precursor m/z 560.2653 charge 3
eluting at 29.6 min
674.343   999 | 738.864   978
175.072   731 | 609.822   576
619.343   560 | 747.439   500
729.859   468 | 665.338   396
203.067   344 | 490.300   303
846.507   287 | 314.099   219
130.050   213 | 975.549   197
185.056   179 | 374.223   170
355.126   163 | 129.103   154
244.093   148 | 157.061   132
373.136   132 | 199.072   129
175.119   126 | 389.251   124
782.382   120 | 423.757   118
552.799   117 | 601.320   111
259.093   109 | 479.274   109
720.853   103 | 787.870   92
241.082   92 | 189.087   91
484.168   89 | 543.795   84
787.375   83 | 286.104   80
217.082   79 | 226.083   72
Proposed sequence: DSEENEEVKETTLR
How sure: 0.99
Modifications: none; Formula: C67H111N19O31; Calculated monoisotopic mass: 1677.7693 Da; Precursor mass error: +2.8 ppm; Bonds covered: 12 of 13; Taxon: Homo sapiens; Order taken from the database: T12-L13
Identified fragments:
m/z 175.12: y1
m/z 389.25: y3
m/z 490.30: y4
m/z 619.34: y5
m/z 747.44: y6
m/z 374.22: y6^2+
m/z 846.51: y7
m/z 423.76: y7^2+
m/z 975.55: y8
m/z 552.80: y9^2+
m/z 609.82: y10^2+
m/z 674.34: y11^2+
m/z 738.86: y12^2+
m/z 782.38: y13^2+
m/z 203.07: b2
m/z 479.27: y8-18^2+
m/z 543.80: y9-18^2+
m/z 665.34: y11-18^2+
m/z 729.86: y12-18^2+
m/z 185.06: b2-18
m/z 314.10: b3-18
m/z 175.07: a2
m/z 189.09: int SE-28
m/z 199.07: int SE-18
m/z 217.08: int SE
m/z 226.08: int EN-18
m/z 241.08: int EE-18
m/z 244.09: int EN
m/z 259.09: int EE
m/z 355.13: int EEN-18
m/z 373.14: int EEN

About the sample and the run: Source organism: Homo sapiens. Protease used: trypsin. The fragmentation method was HCD.